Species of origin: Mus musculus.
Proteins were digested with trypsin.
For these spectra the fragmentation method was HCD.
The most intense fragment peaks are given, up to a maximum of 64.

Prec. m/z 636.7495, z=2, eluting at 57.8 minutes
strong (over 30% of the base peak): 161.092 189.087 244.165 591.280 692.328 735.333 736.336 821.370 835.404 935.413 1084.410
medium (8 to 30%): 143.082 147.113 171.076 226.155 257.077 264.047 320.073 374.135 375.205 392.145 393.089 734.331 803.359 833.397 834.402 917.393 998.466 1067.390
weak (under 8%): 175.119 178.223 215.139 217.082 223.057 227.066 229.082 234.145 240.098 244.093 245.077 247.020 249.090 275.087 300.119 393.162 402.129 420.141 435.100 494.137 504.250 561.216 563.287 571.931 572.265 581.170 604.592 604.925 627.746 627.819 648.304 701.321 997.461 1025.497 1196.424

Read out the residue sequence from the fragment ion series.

The precursor at m/z 636.7495, charge 2+, has a neutral mass of 1271.484 Da.

Starting from water plus a proton (19.018), the y series reads from the C-terminus:
y1 147.113: +128.095 = K
y2 244.165: +97.052 = P
y3 375.205: +131.040 = M
y4 504.250: +129.045 = E
y5 591.280: +87.030 = S
y6 692.328: +101.048 = T
y7 821.370: +129.042 = E
y8 935.413: +114.043 = N
y9 1084.410: +148.997 = C(+45.99)
Going from the last y ion to the whole peptide (MH+): 188.08 = a gap (could be G + M, or S + T, in either order)

b series (read from the N-terminus; start 1.007, a proton):
b2 189.087: +188.080 = a gap (could be G + M, or S + T, in either order)
b 581.170: +392.083 = a gap, not read here

Partial sequence: {188.080}C(mmts)NETSEMPK.

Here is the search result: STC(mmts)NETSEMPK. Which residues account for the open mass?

Gap 188.080 -> ST (188.080)
Whole peptide: calculated 1271.483 Da, measured 1271.484.

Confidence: almost certain, 99%
Marked peaks: [(147.11, "y1"), (161.09, "a2"), (171.08, "b2-18"), (189.09, "b2"), (217.08, "internal SE"), (226.16, "y2-18"), (244.09, "internal NE"), (244.17, "y2"), (264.05, "internal C(mmts)N"), (320.07, "b3-18"), (375.21, "y3"), (393.09, "internal C(mmts)NE"), (435.10, "b4-17"), (494.14, "internal TC(mmts)NE"), (504.25, "y4"), (581.17, "b5"), (591.28, "y5"), (627.75, "prec-18^2"), (692.33, "y6"), (803.36, "y7-18"), (821.37, "y7"), (935.41, "y8"), (1067.39, "y9-17"), (1084.41, "y9")]